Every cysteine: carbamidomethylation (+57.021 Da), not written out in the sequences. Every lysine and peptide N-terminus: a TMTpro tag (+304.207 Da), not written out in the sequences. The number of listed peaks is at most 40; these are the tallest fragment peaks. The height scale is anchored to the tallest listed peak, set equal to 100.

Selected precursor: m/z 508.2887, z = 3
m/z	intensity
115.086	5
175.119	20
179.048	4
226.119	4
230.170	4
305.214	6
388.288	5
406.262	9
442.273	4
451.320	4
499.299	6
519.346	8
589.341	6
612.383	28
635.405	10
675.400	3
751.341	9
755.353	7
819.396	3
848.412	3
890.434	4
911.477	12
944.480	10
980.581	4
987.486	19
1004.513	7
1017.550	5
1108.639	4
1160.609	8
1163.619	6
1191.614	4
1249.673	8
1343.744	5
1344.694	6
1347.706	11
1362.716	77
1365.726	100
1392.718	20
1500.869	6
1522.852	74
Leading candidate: TIPASDLPQVR and a sodium ion in place of a proton (+21.982 Da), position not fixed by the fragments
Chance of being right: 90%
Other candidates: -
Protein's organism: Rattus norvegicus | Observed mass: 1521.844 Da
Annotation: 175.119 y1+, 499.299 y4+, 612.383 y5+, 1004.513 y9+, 406.262 b1+, 519.346 b2+, 911.477 b6+, 1249.673 b9+, 819.396 y7-NH3+, 890.434 y8-NH3+, 987.486 y9-NH3+, 1522.852 prec+, 305.214 intact tag

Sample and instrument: Species: Rattus norvegicus. Sample details: material: hippocampus; time: aged (70 weeks old at start); tmt mix: ethanol gavage and water gavage rats; fraction: 24. Proteolytic enzyme: trypsin. Analysis was carried out on Q Exactive HF.